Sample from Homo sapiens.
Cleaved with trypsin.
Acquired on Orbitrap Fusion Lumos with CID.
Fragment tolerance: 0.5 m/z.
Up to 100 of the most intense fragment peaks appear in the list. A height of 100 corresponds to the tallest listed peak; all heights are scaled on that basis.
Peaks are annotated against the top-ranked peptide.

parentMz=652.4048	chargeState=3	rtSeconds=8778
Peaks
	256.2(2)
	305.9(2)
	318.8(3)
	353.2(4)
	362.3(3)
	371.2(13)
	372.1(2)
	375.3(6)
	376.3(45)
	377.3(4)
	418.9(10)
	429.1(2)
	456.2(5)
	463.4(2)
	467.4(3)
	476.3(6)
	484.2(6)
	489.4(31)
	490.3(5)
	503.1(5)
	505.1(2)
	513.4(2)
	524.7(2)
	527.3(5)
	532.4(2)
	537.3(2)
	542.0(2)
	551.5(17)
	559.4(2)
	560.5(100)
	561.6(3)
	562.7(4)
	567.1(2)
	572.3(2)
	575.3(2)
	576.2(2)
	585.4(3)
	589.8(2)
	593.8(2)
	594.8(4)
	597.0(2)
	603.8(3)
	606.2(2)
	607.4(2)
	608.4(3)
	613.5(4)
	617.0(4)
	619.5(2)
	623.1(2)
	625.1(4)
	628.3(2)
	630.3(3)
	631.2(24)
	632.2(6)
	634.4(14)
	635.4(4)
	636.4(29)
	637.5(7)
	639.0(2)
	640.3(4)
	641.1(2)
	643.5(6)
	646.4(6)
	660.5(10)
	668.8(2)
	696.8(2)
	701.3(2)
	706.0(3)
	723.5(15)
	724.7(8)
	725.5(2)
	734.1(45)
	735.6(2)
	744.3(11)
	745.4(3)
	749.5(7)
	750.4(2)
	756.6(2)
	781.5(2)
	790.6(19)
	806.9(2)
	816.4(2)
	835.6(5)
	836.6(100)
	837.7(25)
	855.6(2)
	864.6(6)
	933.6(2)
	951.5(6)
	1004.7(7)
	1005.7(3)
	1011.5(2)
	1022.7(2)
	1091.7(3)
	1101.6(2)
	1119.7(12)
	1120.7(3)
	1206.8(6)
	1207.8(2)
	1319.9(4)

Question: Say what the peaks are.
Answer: {"y1 +K[TMT6plex]": 376.3, "y2 +L": 489.4, "y3 +M[Oxidation]": 636.4, "y4 +L": 749.5, "y4^2": 375.3, "y5 +D": 864.6, "y6 +S": 951.5, "y6^2": 476.3, "y8 +PA": 1119.7, "y8^2": 560.5, "y9^2 +L": 617.0, "b5": 723.5, "b6 +L": 836.6, "b6^2": 418.9, "b8 +PA": 1004.7, "b9 +S": 1091.7, "b10 +D": 1206.8, "b11 +L": 1319.9, "b11^2": 660.5, "b12^2 +M[Oxidation]": 734.1, "b13^2 +L": 790.6, "y8-H2O": 1101.6, "y8-H2O^2": 551.5, "b9-H2O^2": 537.3, "b10-H2O^2": 594.8, "y1 13C": 377.3, "y2 13C": 490.3, "y3 13C": 637.5, "y4 13C": 750.4, "b6 13C": 837.7, "b8 13C": 1005.7, "y8 13C": 1120.7, "b10 13C": 1207.8}

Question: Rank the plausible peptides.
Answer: [TMT6plex]-LLGPLLPASDLM[Oxidation]LK[TMT6plex]
ID confidence: firm, 99%
Lower-ranked matches: none

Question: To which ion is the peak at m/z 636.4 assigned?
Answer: The peak at m/z 636.4 comes from y3, that is, the last 3 residues (MLK), charge 1+.

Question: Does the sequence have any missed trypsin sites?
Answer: Missed cleavages: none.